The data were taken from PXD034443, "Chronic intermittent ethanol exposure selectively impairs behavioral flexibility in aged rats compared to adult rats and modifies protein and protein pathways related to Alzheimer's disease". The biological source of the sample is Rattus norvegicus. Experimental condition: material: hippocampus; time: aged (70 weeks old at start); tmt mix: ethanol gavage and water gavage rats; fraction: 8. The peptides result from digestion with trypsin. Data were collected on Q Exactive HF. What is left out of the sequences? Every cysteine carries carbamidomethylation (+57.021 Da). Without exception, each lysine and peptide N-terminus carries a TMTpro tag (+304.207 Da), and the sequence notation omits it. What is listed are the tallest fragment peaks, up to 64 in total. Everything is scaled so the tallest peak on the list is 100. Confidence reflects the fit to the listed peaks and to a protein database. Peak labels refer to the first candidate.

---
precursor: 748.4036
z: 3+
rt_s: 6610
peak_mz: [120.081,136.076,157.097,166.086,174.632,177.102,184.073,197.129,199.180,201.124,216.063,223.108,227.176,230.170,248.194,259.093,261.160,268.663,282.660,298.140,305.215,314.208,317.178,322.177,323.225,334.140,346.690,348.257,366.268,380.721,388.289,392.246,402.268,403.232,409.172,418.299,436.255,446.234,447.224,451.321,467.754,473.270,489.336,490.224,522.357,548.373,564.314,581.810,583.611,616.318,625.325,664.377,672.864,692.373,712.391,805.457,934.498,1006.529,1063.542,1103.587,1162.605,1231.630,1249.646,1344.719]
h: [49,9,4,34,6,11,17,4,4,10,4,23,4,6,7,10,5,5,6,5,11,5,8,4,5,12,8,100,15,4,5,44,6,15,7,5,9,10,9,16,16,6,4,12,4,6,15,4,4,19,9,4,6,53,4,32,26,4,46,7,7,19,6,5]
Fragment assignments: y1 (166.086), y2 (223.108), y3 (322.177), b1 (436.255), b2 (564.314), b3 (692.373), b4 (805.457), b5 (934.498), b6 (1063.542), b7 (1162.605), b8 (1249.646), b8-H2O (1231.630), b9-H2O (1344.719), a3 (664.377), int. SIL (314.208), int. FAD (334.140), int. LFAD (447.224), imm(F) (120.081), tag ion (305.215)
First choice: MQQIEEVSILFADIVGF
How sure: 99%
Intensity explained: 44%
Cleavages seen: 11 of 16
Observed mass: 2242.189 Da
Order taken from the database: I9-I14